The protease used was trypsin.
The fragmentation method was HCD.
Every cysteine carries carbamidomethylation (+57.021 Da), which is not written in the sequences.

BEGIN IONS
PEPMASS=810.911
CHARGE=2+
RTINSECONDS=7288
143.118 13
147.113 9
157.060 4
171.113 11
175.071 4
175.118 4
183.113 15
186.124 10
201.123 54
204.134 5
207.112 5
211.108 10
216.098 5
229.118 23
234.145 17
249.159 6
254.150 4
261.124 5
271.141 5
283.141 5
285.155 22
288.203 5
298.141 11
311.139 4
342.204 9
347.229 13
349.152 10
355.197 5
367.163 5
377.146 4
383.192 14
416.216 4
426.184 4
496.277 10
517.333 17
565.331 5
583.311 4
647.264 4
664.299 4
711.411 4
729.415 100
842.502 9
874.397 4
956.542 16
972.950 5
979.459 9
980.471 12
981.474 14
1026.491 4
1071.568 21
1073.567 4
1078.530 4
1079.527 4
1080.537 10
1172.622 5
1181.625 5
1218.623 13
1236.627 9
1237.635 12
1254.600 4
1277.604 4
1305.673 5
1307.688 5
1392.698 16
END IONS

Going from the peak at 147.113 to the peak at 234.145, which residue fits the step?
Peak-to-peak difference 87.032; matches serine (S), residue mass 87.032.

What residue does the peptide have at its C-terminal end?
Residue: lysine (K).

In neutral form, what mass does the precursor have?
Take the m/z, subtract 1.00728, multiply what remains by 2, and you get 1619.807 Da.

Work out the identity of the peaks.
147.113 -> y1, 234.145 -> y2, 347.229 -> y3, 517.333 -> y5, 729.415 -> y7, 842.502 -> y8, 956.542 -> y9, 1071.568 -> y10, 1305.673 -> y12, 1392.698 -> y13, 229.118 -> b2, 711.411 -> y7-H2O, 211.108 -> b2-H2O, 298.141 -> b3-H2O, 647.264 -> b6-H2O, 874.397 -> b8-H2O, 201.123 -> a2, 143.118 -> int(GL-CO), 157.060 -> int(SS-H2O), 171.113 -> int(GL), 175.071 -> int(SS), 377.146 -> int(FDN), 383.192 -> int(LPDG), 496.277 -> int(PDGLI), 583.311 -> int(PDGLIS)

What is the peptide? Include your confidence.
- EVSSFDNLPDGLISK [very high, 99%]

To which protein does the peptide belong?
Transcriptional regulator, AraC family (araC, Q6MPN7, Bdellovibrio bacteriovorus), residues 79 to 93.